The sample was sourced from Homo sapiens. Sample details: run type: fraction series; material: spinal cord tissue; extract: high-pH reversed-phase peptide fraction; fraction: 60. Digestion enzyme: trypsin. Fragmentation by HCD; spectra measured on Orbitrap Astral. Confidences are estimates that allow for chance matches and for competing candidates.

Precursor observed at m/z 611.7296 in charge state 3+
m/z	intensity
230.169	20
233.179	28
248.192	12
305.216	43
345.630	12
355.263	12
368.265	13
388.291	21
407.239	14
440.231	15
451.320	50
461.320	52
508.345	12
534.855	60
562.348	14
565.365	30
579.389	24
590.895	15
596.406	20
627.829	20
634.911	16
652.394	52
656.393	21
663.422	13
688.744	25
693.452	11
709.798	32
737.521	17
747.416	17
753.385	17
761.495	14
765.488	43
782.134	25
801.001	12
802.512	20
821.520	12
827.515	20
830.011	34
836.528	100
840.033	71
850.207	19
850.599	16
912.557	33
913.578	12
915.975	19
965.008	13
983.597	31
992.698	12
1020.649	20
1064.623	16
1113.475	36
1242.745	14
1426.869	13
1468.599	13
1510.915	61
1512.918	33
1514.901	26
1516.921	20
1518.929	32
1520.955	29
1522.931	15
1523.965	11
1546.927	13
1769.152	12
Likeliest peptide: (tmtpro)-K(tmtpro)LAFLSGGK(tmtpro)
Match confidence: very high
Mass error: -1.9 ppm; Explained intensity: 30%; Cleavages seen: 8 of 8; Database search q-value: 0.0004; Protein match: SEC14 domain and spectrin repeat-containing protein 1 (SESTD1, Q86VW0); Location: 13-21; Measured neutral mass: 1832.167 Da
Explained peaks: 305.216 = cleaved tag, 451.320 = y1, 461.320 = b3^2, 508.345 = y2, 534.855 = b4^2, 565.365 = y3, 634.911 = b6^2, 652.394 = y4, 663.422 = b7^2, 737.521 = b1, 765.488 = y5, 850.599 = b2, 912.557 = y6, 983.597 = y7